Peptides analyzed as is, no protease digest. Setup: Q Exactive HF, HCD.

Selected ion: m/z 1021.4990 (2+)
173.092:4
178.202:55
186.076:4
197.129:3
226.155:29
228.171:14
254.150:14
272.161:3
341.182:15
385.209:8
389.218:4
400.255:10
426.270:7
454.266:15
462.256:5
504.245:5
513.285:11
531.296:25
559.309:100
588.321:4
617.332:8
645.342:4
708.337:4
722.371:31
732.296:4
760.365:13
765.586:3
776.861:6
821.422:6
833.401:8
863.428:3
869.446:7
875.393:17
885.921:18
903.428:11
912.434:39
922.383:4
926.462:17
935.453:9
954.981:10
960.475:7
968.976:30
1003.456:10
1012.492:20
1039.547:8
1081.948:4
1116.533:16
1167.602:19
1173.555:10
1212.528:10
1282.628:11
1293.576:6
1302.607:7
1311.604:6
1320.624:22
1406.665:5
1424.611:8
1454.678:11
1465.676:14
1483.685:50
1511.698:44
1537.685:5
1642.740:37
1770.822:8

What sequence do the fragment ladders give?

From precursor m/z 1021.4990 and charge 2+, the neutral mass comes to 2040.983 Da.

We read the y series from the C-terminus, starting from water plus a proton (19.018):
y? 462.256: +443.238 = residues left unassigned
y? 559.309: +97.053 = P
y? 722.371: +163.062 = Y
y? 869.446: +147.075 = F
y? 926.462: +57.016 = G
y? 1039.547: +113.085 = L/I
y? 1167.602: +128.055 = perhaps Q, or A + G (order unknown)
y? 1282.628: +115.026 = D
y? 1454.678: +172.050 = perhaps D + G (order unknown)
y? 1511.698: +57.020 = G
y? 1642.740: +131.042 = M
y? 1770.822: +128.082 = K
Interval from the last y ion to the full peptide (MH+): 271.17 = residues left unassigned

Starting from a proton (1.007), the b series reads from the N-terminus:
b2 173.092: +172.085 = perhaps A + T (order unknown)
b3 272.161: +99.069 = V
b4 400.255: +128.094 = K
b5 531.296: +131.041 = M
b6 588.321: +57.025 = G
b7 645.342: +57.021 = G
b8 760.365: +115.023 = D
b9 875.393: +115.028 = D
b? 1003.456: +128.063 = perhaps Q, or A + G (order unknown)
b? 1116.533: +113.077 = L/I
b? 1173.555: +57.022 = G
b? 1320.624: +147.069 = F
b? 1483.685: +163.061 = Y

That gives <172.085>VKMGGDD<128.063>LGFYP<443.238>; these steps do not settle the rest. L = Leu or Ile.

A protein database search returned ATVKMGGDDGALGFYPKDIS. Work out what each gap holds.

- AT: calculated 172.085, observed 172.085
- GA: calculated 128.059, observed 128.063
- KDIS: calculated 443.238, observed 443.238
Whole peptide: calculated 2040.983 Da, measured 2040.983.

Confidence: 99%
Fragment assignments:
173.092 → b2
226.155 → int. PK
228.171 → int. VK
254.150 → b3-H2O
272.161 → b3
341.182 → int. PKD
389.218 → int. YPK
400.255 → b4
454.266 → int. PKDI
462.256 → y4
504.245 → int. YPKD
513.285 → b5-H2O
531.296 → b5
559.309 → y5
588.321 → b6
645.342 → b7
722.371 → y6
760.365 → b8
869.446 → y7
875.393 → b9
885.921 → y17(2+)
903.428 → b18-H2O(2+)
912.434 → b18(2+)
926.462 → y8
935.453 → y18(2+)
968.976 → b19(2+)
1003.456 → b11
1012.492 → precursor-H2O(2+)
1039.547 → y9
1116.533 → b12
1167.602 → y11
1173.555 → b13
1282.628 → y12
1302.607 → b14-H2O
1320.624 → b14
1454.678 → y14
1465.676 → b15-H2O
1483.685 → b15
1511.698 → y15
1642.740 → y16
1770.822 → y17